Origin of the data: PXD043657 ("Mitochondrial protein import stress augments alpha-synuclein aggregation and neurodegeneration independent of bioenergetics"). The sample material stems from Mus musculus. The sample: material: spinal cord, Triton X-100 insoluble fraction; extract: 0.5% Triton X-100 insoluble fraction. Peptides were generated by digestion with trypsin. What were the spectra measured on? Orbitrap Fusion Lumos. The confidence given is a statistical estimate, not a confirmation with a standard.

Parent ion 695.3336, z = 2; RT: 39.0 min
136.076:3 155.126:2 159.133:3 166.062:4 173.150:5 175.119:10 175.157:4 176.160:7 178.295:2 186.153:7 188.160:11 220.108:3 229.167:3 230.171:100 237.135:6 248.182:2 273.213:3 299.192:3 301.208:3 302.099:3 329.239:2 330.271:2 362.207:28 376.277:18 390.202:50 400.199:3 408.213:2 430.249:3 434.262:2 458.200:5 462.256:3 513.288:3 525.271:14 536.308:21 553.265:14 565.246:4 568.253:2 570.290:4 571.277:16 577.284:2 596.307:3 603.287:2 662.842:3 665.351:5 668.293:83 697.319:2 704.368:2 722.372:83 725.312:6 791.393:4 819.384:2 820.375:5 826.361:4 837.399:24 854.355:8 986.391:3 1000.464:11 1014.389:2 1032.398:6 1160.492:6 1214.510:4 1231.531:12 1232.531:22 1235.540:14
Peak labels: 376.28 -> y_1 +K[TMT6plex], 536.31 -> y_2 +C[Carbamidomethyl], 665.35 -> y_3 +E, 722.37 -> y_4 +G, 837.40 -> y_5 +N[Deamidated], 1000.46 -> y_6 +Y, 390.20 -> b_1 +[TMT6plex]-C[Carbamidomethyl], 553.27 -> b_2 +Y, 668.29 -> b_3 +N[Deamidated], 725.31 -> b_4 +G, 854.36 -> b_5 +E, 1014.39 -> b_6 +C[Carbamidomethyl], 704.37 -> y_4-H2O, 819.38 -> y_5-H2O, 820.38 -> y_5-NH3, 362.21 -> a_1, 525.27 -> a_2, 697.32 -> a_4, 826.36 -> a_5, 986.39 -> a_6, 302.10 -> N[Deamidated]GE internal, 136.08 -> imm(Y), 230.17 -> tag ion
Putative IDs: {"[TMT6plex]-C[Carbamidomethyl]YN[Deamidated]GEC[Carbamidomethyl]K[TMT6plex]": "99%"}
Modifications: a TMT 6/10/11-plex tag on the N-terminus, carbamidomethylation on C1, deamidation on N3, carbamidomethylation on C6 and a TMT 6/10/11-plex tag on K7
Elemental formula: C52[13C]8H94N12[15N]2O19S2
Theoretical neutral mass: 1388.6470 Da
Bonds covered: 6 of 6
Source protein: Disintegrin and metalloproteinase domain-containing protein 23 (Adam23, Q9R1V7)
Position in protein: 596-602
Taxon: Mus musculus
Precursor neutral mass: 1388.653 Da
Residues the ladder does not order: none